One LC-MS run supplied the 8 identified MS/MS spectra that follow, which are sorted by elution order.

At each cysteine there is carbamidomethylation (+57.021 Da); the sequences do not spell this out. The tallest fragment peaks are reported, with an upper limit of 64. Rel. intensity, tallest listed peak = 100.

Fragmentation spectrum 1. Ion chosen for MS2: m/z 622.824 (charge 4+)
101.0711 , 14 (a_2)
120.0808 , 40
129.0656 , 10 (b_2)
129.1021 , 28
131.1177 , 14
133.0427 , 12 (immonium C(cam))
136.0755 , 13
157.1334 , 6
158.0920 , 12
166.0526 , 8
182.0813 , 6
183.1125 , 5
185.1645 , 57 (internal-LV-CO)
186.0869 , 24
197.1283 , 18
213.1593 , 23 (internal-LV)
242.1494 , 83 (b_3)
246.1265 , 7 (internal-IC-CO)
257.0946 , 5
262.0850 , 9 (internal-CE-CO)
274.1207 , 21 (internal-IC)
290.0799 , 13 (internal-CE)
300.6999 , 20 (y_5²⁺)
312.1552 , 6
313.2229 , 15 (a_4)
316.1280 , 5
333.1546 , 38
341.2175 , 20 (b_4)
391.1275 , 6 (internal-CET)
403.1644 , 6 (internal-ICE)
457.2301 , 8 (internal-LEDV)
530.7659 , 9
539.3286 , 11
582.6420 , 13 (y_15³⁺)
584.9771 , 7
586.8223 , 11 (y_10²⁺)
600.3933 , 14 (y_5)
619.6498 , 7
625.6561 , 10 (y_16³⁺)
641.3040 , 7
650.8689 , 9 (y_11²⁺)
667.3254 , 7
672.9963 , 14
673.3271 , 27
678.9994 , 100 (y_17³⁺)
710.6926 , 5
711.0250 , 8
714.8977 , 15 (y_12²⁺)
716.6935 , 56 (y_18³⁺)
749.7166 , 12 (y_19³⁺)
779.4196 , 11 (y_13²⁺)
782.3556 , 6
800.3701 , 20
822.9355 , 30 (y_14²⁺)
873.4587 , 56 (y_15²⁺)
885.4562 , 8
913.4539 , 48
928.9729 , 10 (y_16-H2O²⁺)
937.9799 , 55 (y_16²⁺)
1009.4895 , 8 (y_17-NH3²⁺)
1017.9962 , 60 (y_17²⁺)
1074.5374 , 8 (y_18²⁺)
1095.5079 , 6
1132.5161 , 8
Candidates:
1. GALVICETSEQKTNLEDVGRRL (prob. 0.99)
Formula: C103H178N32O37S
Theoretical neutral mass: 2487.2751 Da
Order taken from the database: G1-A2, T13-D17, V18-L22

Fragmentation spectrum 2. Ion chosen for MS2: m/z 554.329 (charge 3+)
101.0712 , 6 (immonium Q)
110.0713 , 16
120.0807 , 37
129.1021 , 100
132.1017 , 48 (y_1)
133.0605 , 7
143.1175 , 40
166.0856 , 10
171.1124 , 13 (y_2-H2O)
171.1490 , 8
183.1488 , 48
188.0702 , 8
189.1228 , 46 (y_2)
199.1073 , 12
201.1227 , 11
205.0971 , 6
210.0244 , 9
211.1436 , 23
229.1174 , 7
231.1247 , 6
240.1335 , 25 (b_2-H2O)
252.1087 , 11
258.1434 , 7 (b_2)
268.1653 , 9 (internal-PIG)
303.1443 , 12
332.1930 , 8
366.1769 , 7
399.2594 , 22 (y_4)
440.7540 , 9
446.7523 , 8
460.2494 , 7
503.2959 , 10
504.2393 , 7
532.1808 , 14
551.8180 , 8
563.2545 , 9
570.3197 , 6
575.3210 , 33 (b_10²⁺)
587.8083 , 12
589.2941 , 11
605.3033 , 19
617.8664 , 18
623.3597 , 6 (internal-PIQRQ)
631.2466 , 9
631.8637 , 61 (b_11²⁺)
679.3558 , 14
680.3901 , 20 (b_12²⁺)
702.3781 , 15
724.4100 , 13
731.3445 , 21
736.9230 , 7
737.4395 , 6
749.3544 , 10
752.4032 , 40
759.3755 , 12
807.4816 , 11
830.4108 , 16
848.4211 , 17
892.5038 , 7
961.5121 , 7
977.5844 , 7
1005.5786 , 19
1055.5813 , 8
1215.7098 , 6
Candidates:
1. KEPTPIQRQAIPIGL (prob. 0.90)
Formula: C75H129N21O21
Theoretical neutral mass: 1659.9672 Da
Order taken from the database: K1-E2, P3-A10

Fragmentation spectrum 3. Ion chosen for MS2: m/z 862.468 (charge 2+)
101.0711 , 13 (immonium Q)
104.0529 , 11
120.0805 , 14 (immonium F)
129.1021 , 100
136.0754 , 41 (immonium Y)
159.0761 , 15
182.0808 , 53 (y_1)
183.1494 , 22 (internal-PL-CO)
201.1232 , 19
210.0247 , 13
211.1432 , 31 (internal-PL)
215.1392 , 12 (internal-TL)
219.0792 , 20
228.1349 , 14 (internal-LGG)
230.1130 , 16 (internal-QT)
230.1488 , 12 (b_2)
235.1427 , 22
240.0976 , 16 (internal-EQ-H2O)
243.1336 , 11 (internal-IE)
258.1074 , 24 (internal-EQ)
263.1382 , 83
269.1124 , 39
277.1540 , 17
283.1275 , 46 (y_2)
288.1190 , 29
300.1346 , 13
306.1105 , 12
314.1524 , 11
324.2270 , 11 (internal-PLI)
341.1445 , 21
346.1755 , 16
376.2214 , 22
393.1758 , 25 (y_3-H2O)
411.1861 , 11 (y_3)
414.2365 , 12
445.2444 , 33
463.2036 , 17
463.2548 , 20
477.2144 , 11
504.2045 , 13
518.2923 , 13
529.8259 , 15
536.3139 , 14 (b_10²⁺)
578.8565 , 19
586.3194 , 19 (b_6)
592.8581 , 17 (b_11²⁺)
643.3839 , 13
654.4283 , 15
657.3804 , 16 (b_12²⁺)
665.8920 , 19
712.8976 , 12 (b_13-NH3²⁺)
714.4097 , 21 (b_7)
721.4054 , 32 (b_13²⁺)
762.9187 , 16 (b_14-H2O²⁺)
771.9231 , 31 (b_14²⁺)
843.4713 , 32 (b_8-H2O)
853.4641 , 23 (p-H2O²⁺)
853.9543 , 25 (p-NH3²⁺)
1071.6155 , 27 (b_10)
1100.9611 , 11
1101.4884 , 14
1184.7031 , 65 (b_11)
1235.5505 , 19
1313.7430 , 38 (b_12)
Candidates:
1. KTLGGEKFPLIEQTY (prob. 0.99)
Formula: C80H126N18O24
Theoretical neutral mass: 1722.9192 Da
Order taken from the database: K1-T2, L3-E6, F8-L10

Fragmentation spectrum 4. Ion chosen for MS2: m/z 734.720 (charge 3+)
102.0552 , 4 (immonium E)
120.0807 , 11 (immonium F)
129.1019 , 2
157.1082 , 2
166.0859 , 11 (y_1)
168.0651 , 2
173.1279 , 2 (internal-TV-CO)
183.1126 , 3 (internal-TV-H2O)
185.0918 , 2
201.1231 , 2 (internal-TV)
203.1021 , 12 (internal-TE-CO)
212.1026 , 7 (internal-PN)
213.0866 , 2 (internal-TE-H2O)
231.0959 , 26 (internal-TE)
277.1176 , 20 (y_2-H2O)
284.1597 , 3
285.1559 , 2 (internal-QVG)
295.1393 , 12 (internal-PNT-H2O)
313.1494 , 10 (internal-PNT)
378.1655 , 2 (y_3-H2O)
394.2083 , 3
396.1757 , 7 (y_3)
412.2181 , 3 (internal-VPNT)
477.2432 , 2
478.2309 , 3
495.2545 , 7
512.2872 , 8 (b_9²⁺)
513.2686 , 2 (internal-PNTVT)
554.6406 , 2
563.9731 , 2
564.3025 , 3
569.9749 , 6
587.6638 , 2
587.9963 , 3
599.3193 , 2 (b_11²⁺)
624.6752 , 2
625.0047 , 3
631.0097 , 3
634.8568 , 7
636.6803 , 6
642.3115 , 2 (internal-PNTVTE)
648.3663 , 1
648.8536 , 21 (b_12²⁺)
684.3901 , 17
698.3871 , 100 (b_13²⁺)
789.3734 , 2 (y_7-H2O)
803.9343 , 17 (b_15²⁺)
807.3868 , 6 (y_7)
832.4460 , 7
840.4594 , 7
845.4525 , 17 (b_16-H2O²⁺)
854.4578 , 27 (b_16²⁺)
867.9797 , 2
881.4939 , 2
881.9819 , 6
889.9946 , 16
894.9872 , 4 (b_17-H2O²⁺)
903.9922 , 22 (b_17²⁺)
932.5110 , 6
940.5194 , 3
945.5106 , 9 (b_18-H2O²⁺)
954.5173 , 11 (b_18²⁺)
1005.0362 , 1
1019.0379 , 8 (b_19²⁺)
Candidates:
1. RPTQVGRLDSSVVPNTVTEF (prob. 0.90)
Formula: C95H156N28O32
Theoretical neutral mass: 2201.1440 Da
Order taken from the database: R1-D9, P14-N15

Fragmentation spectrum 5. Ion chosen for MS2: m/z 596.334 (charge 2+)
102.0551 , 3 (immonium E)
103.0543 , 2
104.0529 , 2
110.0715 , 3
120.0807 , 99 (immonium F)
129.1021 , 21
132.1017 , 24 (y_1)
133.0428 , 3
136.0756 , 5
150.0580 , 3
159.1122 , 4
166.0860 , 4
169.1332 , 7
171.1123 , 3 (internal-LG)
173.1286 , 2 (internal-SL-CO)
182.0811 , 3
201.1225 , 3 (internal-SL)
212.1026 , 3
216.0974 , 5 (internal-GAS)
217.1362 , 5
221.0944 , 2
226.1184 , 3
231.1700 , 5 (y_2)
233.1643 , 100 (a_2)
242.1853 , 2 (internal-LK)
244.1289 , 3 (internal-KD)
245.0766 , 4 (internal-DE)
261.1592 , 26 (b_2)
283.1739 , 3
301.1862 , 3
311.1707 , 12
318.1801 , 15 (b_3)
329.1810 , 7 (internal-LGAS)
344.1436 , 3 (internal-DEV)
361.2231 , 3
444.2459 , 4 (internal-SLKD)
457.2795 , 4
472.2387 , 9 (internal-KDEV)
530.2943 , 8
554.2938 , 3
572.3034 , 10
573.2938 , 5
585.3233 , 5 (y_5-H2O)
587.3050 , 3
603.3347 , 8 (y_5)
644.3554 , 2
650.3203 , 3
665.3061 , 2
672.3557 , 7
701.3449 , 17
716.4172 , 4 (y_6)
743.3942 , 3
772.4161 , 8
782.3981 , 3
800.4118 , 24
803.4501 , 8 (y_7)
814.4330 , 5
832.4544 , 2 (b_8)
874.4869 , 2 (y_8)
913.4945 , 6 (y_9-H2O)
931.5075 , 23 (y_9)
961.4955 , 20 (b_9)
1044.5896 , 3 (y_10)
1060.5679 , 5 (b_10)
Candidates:
1. FLGASLKDEVL (prob. 0.99)
Formula: C55H90N12O17
Theoretical neutral mass: 1190.6547 Da
Order taken from the database: K7-D8

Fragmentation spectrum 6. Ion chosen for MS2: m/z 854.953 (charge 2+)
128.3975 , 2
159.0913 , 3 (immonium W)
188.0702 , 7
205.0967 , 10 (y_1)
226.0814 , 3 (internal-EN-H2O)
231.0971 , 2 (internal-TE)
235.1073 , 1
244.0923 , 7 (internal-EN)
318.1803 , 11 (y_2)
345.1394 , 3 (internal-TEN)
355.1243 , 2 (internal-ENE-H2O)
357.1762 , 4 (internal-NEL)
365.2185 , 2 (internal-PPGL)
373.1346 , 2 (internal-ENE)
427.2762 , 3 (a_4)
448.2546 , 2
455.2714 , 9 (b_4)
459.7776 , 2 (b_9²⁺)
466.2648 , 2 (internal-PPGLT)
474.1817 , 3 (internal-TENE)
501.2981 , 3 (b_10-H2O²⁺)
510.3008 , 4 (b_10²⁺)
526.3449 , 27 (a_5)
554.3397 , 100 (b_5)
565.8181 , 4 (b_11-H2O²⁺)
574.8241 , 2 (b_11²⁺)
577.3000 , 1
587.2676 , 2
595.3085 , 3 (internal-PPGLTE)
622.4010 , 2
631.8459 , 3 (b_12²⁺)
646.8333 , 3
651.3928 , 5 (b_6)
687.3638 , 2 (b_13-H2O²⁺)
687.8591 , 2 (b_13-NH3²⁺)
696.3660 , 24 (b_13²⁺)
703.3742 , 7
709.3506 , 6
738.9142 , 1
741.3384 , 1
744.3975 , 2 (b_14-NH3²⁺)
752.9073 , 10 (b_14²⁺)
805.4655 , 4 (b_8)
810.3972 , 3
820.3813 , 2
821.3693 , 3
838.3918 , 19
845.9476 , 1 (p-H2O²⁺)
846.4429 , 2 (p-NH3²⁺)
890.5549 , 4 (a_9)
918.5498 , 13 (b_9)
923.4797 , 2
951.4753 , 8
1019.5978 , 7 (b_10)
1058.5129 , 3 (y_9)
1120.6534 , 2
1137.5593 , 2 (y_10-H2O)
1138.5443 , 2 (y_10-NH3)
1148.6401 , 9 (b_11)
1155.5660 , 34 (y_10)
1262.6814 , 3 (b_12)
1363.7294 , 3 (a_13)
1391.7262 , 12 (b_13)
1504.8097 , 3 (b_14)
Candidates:
1. RQGIVPPGLTENELW (prob. 0.99)
Formula: C77H121N21O23
Theoretical neutral mass: 1707.8944 Da
Order taken from the database: R1-I4, P7-G8

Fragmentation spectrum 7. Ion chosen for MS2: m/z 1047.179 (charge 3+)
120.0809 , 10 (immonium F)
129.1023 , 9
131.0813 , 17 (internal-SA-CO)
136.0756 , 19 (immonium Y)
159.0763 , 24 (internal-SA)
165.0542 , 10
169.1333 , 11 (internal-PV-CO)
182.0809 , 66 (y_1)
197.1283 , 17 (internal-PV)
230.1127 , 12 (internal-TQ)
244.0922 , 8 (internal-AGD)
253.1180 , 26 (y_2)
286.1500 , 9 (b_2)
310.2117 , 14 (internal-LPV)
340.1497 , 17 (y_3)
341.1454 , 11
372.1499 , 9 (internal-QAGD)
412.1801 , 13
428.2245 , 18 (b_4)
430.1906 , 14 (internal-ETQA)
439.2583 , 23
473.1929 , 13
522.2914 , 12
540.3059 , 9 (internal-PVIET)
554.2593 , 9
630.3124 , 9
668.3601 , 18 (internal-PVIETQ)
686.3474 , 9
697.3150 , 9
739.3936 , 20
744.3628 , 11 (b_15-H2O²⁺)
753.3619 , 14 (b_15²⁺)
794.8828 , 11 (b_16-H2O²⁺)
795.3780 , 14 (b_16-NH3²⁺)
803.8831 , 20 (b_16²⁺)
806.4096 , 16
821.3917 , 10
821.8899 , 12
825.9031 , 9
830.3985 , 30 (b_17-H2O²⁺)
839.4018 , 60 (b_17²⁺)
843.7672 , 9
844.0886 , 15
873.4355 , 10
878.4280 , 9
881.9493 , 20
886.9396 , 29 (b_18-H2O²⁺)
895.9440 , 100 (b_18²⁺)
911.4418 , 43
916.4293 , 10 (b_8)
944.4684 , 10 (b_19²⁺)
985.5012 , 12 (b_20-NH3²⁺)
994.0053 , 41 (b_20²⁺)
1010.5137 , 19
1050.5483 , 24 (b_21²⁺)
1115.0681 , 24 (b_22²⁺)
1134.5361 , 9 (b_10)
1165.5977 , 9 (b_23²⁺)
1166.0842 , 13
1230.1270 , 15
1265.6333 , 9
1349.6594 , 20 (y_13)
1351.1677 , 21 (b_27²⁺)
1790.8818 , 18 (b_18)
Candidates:
1. ERAAKMNDAFGGGSLTALPVIETQAGDVSAY (prob. 0.99)
Formula: C135H215N37O47S
Theoretical neutral mass: 3138.5292 Da
Order taken from the database: E1-R2, K5-D8, A9-F10, G11-L15, Q24-D27

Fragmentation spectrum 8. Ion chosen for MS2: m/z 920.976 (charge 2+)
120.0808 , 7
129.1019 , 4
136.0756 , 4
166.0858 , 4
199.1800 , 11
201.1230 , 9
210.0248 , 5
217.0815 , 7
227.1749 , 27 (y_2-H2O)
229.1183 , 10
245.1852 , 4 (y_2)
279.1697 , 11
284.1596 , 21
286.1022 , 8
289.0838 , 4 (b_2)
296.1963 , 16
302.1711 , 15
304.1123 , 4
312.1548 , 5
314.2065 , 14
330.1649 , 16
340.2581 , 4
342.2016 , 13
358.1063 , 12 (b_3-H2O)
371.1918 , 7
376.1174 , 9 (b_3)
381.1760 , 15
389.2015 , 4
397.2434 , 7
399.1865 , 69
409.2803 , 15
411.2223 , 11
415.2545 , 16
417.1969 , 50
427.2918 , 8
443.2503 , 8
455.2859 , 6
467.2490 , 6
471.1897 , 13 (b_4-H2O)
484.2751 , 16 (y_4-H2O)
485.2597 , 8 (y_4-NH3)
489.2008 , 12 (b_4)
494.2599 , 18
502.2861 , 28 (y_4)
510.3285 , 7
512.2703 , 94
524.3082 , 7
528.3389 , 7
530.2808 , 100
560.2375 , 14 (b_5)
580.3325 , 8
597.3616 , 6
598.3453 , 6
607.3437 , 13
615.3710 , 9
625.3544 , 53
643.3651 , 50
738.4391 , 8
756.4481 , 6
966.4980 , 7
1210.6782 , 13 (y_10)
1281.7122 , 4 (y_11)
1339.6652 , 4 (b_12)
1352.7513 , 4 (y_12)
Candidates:
1. (ac)-MDSLAAPQDRLVEQLL (prob. 0.90)
Formula: C79H133N21O27S
Theoretical neutral mass: 1839.9400 Da
Order taken from the database: M1-D2, P7-V12, E13-Q14

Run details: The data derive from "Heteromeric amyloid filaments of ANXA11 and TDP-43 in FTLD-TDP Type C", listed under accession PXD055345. Sample origin: Homo sapiens. The sample: material: prefrontal cortex, sarkosyl-insoluble filament extract; clinical group: FTLD-TDP type C; extract: sarkosyl-insoluble, chymotrypsin digest; fraction: 4. Enzymatic digestion was performed using chymotrypsin. Fragmentation was carried out by HCD, with Q Exactive Plus as the instrument.